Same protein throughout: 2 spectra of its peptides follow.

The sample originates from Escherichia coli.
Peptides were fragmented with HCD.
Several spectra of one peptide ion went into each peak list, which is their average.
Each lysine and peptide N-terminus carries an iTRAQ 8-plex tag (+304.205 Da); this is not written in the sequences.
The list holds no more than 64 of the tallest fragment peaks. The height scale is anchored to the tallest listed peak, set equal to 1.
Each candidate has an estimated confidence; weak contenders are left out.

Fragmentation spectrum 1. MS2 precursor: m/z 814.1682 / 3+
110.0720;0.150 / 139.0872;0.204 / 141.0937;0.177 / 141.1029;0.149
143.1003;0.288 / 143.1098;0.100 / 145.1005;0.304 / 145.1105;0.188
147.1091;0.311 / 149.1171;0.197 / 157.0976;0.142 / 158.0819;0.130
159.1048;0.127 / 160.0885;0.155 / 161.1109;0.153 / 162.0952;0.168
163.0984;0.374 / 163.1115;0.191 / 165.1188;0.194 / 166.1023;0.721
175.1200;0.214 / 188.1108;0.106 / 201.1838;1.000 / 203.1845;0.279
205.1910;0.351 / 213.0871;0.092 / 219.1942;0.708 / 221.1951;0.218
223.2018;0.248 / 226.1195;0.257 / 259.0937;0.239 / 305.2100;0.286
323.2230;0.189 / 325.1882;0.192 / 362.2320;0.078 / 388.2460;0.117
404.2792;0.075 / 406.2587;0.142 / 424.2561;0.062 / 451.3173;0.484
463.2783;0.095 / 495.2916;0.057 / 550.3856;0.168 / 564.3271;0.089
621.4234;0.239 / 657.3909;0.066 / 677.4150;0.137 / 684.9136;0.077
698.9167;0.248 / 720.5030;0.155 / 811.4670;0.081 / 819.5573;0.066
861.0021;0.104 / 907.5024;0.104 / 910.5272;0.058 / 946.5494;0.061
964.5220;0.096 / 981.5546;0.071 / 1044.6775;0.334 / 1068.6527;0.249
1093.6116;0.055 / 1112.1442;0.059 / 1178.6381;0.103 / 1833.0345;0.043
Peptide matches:
- TGTLTEGKPQVVAVK (99%)
Peak assignments:
y1	451.32
y7	1044.68
intact tag	305.21
b8^2+	698.92
y3	621.42
int. PQV	325.19
y2	550.39
b1	406.26
b4	677.42
b6	907.50
b11^2+	861.00
b7	964.52
b2	463.28
b3	564.33
b10^2+	811.47
y5	819.56
int. PQVV	424.26
b12^2+	910.53
int. PQVVA	495.29

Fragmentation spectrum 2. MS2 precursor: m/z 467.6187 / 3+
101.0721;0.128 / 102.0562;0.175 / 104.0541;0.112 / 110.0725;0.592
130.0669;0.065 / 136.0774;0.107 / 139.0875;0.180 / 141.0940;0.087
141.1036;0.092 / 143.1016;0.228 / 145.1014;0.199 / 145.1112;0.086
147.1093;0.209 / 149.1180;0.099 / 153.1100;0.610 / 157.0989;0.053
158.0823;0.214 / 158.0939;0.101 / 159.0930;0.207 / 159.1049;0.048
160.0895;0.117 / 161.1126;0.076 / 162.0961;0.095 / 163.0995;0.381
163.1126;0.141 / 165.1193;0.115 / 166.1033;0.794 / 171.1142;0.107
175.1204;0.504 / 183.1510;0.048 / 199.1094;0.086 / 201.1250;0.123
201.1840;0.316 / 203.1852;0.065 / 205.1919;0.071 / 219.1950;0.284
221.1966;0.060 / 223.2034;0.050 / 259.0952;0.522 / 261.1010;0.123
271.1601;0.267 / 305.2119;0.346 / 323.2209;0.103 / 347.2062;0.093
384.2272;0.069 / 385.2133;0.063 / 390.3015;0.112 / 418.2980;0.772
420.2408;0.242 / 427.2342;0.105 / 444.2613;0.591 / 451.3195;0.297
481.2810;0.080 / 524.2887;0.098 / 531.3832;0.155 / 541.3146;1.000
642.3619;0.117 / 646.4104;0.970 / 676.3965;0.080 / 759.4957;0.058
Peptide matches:
- LLDLTPPTAR (99%)
Peak assignments:
y5	541.31
b3	646.41
b1	418.30
y4	444.26
y1	175.12
intact tag	305.21
y5^2+	271.16
b2	531.38
y6	642.36
a1	390.30
y4-17	427.23
y1-17	158.09
y5-17	524.29
y3	347.21
b4	759.50

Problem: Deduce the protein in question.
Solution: Copper-exporting P-type ATPase (copA, Q59385).

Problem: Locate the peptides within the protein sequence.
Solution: LLDLTPPTAR (317-326), TGTLTEGKPQVVAVK (525-539).

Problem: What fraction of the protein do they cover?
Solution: Coverage 3% (25/834 residues).